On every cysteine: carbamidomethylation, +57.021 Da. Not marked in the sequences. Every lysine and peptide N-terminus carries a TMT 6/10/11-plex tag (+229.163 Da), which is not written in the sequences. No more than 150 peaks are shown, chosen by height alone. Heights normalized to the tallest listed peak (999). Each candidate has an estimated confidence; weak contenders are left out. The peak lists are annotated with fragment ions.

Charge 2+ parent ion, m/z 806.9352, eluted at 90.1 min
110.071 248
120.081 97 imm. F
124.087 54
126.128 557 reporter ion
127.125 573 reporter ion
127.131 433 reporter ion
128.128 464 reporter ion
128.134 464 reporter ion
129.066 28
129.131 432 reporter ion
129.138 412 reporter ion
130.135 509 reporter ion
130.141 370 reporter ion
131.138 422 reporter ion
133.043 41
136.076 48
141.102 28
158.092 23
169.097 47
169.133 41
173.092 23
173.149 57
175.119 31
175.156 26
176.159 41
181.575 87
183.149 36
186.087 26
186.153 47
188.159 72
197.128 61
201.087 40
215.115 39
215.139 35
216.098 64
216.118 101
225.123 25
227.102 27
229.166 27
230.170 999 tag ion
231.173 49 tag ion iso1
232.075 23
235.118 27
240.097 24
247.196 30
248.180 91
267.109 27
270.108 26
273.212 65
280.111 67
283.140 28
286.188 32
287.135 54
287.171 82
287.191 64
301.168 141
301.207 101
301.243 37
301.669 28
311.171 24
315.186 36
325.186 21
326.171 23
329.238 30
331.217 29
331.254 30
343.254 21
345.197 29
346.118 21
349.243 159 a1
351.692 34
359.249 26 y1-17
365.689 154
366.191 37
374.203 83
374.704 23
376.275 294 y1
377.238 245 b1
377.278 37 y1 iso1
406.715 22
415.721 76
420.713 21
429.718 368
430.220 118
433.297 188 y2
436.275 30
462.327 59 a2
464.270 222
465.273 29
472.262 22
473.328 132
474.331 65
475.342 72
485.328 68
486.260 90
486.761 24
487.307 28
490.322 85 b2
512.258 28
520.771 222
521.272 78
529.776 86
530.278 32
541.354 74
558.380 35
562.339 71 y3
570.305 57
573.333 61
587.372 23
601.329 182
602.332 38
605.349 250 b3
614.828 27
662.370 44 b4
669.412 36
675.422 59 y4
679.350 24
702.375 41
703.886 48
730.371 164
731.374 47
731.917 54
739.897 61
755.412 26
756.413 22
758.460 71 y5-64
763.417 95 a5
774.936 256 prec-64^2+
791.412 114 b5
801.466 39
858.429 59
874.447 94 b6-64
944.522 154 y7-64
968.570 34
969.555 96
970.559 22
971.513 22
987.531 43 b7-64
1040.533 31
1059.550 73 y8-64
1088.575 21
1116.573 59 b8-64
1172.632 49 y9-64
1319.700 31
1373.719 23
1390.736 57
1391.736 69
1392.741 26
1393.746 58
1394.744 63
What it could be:
#1 FIDGEM[+15.9949]LEGK, high
Modified residues: oxidation on M6 | Elemental formula: C66[13C]8H119N13[15N]2O22S | Monoisotopic mass: 1611.8584 Da | Error: -1.6 ppm | Matched intensity: 56% | Cleavages seen: 9 of 9 | Protein: Histone-lysine N-methyltransferase SETD7 (Setd7, Q8VHL1) | Location: 159-168 | Protein's organism: Mus musculus | Order not shown by the fragments: none

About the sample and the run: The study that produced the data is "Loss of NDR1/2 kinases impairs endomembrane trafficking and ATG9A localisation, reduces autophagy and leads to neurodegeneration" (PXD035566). The sample originates from Mus musculus. The sample: strain: C57BL/6J background; material: hippocampus; time: postnatal day 20; extract: total proteome (phospho-enrichment flow-through), high-pH reversed-phase fraction; tmt mix: 5 control and 5 Ndr1/2 double knockout hippocampi; fraction: high-pH fraction 4. The protein sample was treated with trypsin for digestion. Recorded with HCD fragmentation (instrument: Orbitrap Eclipse).